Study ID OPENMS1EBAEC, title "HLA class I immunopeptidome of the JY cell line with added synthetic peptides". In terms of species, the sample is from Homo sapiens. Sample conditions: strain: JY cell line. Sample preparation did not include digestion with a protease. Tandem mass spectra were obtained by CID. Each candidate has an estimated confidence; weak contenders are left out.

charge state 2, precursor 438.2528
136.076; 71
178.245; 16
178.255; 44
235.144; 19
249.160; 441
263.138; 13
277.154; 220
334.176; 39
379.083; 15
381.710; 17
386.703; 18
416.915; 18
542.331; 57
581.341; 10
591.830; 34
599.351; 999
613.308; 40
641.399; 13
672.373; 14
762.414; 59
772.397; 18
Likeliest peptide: LYGPAGLGK
Conf.: 99%
Mods: none; Calculated mass: 874.4913 Da; Protein's organism: Homo sapiens; Residues whose order the peaks leave open: P4-L7, G8-K9
Assigned peaks: 599.351 -> y7, 249.160 -> a2, 277.154 -> b2, 136.076 -> immonium Y, 762.414 -> y8, 542.331 -> y6, 334.176 -> b3, 381.710 -> y8++, 672.373 -> b7